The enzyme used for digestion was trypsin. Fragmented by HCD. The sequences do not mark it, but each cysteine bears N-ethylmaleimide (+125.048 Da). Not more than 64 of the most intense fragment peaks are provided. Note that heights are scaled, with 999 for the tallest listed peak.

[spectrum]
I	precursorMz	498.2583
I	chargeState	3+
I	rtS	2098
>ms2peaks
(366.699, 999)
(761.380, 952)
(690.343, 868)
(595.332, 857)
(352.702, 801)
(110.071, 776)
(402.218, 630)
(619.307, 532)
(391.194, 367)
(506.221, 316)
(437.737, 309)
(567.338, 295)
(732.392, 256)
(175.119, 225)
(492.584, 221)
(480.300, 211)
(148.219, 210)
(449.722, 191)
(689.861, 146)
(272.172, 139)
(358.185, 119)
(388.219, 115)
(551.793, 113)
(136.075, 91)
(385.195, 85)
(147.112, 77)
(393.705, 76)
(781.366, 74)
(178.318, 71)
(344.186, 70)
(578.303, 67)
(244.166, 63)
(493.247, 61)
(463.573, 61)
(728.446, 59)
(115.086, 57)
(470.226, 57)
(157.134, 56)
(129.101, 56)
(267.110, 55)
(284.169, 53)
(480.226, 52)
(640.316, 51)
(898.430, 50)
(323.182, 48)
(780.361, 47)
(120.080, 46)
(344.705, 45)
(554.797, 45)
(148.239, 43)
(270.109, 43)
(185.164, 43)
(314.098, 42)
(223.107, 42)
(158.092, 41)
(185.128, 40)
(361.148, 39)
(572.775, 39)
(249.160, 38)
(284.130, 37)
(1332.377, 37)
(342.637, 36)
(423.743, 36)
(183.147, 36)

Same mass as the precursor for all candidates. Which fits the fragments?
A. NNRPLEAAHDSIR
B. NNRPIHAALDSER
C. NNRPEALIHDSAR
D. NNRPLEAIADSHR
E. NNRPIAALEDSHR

NNRPIHAALDSER (B).

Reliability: 99%
Labelled peaks: immonium H (110.07); AL-CO internal (157.13); y1-NH3 (158.09); y1 (175.12); AL internal (185.13); b6-NH3++ (358.19); b6++ (366.70); b3 (385.20); y3 (391.19); b7-NH3++ (393.71); b7++ (402.22); b8++ (437.74); y8++ (449.72); p-NH3+++ (492.58); y4 (506.22); b10++ (551.79); y10++ (554.80); a5 (567.34); b5-NH3 (578.30); b5 (595.33); y5 (619.31); y12++ (689.86); y6 (690.34); b6 (732.39); y7 (761.38)